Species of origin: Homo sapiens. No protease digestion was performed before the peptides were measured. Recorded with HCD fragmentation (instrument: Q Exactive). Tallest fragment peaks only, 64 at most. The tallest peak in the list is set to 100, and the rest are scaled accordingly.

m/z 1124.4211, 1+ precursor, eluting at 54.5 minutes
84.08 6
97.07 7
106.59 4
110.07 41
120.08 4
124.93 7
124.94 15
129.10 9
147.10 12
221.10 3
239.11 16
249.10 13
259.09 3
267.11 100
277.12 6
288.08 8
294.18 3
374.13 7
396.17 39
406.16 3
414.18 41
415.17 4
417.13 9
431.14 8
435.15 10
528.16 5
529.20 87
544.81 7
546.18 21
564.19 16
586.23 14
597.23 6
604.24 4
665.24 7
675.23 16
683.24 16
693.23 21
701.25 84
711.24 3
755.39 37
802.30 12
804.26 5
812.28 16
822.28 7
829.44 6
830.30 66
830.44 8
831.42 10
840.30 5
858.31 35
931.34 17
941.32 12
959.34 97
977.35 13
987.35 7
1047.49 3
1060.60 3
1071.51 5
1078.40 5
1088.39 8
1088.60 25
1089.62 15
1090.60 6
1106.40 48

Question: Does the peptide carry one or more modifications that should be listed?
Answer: None to report.

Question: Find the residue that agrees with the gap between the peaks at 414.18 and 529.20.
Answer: gap=115.02; residue=aspartate (D); residue mass=115.03

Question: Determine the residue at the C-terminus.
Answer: Phenylalanine, written F.

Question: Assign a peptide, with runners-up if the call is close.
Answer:
1) HEFDGDEEF (99%)

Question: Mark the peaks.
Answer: 711.24 is y6 | 858.31 is y7 | 987.35 is y8 | 267.11 is b2 | 414.18 is b3 | 529.20 is b4 | 586.23 is b5 | 701.25 is b6 | 830.30 is b7 | 959.34 is b8 | 277.12 is y2-H2O | 406.16 is y3-H2O | 693.23 is y6-H2O | 840.30 is y7-H2O | 683.24 is b6-H2O | 812.28 is b7-H2O | 941.32 is b8-H2O | 239.11 is a2 | 802.30 is a7 | 931.34 is a8 | 1106.40 is parent-H2O | 259.09 is internal EE | 288.08 is internal DGD | 417.13 is internal DGDE | 431.14 is internal GDEE | 435.15 is internal FDGD | 110.07 is H immonium | 120.08 is F immonium

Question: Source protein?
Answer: HLA class II histocompatibility antigen, DQ alpha 2 chain (HLA-DQA2, P01906), residues 50 to 58.

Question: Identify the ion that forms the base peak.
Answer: m/z 267.11 is b2: the first 2 residues (HE), charge 1+.

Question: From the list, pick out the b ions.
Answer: b2, b3, b4, b5, b6, b7 and b8.